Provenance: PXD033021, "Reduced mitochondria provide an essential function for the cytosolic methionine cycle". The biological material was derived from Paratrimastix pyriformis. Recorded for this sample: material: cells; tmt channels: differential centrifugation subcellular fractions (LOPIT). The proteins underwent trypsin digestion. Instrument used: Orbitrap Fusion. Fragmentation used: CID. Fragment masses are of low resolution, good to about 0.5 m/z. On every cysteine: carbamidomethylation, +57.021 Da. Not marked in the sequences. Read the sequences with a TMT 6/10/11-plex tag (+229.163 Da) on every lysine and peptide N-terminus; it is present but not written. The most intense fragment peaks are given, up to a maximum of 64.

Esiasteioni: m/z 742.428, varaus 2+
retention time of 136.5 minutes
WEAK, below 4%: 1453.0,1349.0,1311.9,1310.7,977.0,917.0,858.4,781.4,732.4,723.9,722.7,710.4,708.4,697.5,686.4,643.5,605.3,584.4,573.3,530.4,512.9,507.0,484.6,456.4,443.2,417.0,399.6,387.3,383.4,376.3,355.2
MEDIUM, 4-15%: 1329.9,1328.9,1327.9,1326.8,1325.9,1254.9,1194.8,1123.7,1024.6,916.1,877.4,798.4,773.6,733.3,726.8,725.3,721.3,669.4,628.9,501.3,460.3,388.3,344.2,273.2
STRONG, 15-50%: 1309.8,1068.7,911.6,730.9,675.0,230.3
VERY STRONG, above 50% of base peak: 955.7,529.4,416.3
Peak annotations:
460.3,y4
686.4,y6
955.7,y9
1068.7,y10
416.3,b1
529.4,b2
798.4,b5
911.6,b6
1024.6,b7
1123.7,b8
1194.8,b9
1309.8,b10
273.2,y2-NH3
344.2,y3-NH3
443.2,y4-NH3
669.4,y6-NH3
388.3,a1
501.3,a2
733.3,precursor-H2O²⁺
530.4,b2 13C
1310.7,b10 13C
First choice: WLPDGLLVADR, 99%
Backbone bonds with an ion: 8 of 10
Organism: Paratrimastix pyriformis
Neutral mass: 1482.841 Da
Order taken from the database: P3-G5